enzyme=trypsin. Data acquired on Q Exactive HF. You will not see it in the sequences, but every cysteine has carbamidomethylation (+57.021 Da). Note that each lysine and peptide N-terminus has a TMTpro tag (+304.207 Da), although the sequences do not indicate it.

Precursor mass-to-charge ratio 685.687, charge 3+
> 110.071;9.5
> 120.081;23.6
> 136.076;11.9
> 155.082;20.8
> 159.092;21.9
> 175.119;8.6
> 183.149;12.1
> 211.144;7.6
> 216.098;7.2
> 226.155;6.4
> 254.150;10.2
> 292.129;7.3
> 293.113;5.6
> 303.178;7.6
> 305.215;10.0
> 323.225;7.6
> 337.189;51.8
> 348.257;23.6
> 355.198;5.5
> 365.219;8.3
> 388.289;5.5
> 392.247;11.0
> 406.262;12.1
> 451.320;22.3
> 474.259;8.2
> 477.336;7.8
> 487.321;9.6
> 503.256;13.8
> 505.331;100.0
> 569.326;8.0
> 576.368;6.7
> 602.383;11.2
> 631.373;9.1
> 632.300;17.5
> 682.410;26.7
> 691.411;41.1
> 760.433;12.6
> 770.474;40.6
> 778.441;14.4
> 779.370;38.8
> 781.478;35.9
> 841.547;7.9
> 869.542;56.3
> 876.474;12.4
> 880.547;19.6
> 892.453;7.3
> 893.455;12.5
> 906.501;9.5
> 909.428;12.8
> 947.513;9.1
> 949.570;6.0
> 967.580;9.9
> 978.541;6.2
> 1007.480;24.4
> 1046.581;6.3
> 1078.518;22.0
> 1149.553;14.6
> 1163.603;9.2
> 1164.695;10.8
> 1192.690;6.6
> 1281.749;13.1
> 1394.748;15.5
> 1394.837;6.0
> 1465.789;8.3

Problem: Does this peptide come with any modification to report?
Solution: Negative.

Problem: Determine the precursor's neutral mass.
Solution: 2054.039 Da [(m/z − 1.00728) × 3].

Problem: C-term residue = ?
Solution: Arginine [R].

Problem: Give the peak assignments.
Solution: 505.33 = b2, 691.41 = b3, 779.37 = y7, 1007.48 = y9, 120.08 = immonium F, 1078.52 = y10, 159.09 = immonium W, 632.30 = y6, 1149.55 = y11, 778.44 = b4, 503.26 = y5, 760.43 = b4-H2O, 392.25 = b1, 305.22 = cleaved tag, 487.32 = b2-H2O, 906.50 = b5, 1163.60 = b8, 175.12 = y1, 477.34 = a2, 303.18 = y3, 892.45 = y8, 216.10 = SQ internal

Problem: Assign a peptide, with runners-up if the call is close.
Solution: SLWSQAADLFEAEGAR, probability 0.99

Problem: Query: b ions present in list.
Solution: b1, b2, b3, b4, b5 and b8.

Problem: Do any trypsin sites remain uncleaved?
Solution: None were missed.

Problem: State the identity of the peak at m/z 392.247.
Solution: You are looking at b1 at m/z 392.247, which corresponds to the first residue (S), charge 1+.